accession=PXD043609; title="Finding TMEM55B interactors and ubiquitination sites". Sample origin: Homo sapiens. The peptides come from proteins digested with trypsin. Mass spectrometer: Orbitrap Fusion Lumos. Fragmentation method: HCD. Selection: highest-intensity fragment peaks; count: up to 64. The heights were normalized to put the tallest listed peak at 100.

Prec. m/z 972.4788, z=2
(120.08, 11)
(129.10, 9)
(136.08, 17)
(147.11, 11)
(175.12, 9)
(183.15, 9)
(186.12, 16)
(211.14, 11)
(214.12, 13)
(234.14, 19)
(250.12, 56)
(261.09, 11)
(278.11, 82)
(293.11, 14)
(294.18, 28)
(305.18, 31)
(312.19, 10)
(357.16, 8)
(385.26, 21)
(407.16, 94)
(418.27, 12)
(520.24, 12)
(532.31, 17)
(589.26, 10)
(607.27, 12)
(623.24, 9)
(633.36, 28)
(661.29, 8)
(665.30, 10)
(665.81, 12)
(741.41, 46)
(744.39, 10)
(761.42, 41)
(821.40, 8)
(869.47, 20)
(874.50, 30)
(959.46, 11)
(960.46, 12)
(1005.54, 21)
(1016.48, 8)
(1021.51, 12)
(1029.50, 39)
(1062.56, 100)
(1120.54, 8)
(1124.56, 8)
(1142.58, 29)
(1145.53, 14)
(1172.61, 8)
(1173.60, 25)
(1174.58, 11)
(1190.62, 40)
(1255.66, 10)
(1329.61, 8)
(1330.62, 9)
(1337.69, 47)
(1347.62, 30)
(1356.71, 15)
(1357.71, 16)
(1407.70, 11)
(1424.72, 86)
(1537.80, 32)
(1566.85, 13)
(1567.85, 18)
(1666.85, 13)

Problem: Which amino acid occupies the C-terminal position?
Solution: Lysine, i.e. K.

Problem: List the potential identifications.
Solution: NYELSFQGMIQTNIASK
Est. probability: 99%
Lower-ranked matches: nothing close

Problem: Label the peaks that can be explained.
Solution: 120.08 imm F, 129.10 y1-H2O, 136.08 imm Y, 147.11 y1, 234.14 y2, 250.12 a2, 261.09 b2-NH3, 278.11 b2, 293.11 YE internal, 305.18 y3, 407.16 b3, 418.27 y4, 520.24 b4, 532.31 y5, 589.26 b5-H2O, 607.27 b5, 633.36 y6, 744.39 y7-NH3, 761.42 y7, 874.50 y8, 1005.54 y9, 1062.56 y10, 1172.61 y11-H2O, 1173.60 y11-NH3, 1190.62 y11, 1337.69 y12, 1407.70 y13-NH3, 1424.72 y13, 1537.80 y14, 1666.85 y15

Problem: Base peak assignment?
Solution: The identity of the m/z 1062.56 peak is y10: the last 10 residues (GMIQTNIASK), charge 1+.

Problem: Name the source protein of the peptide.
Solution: Zinc finger CCCH-type antiviral protein 1 (ZC3HAV1, Q7Z2W4), residues 658 to 674.

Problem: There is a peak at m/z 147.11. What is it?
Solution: Assignment for m/z 147.11: y1, i.e. the last residue (K), charge 1+.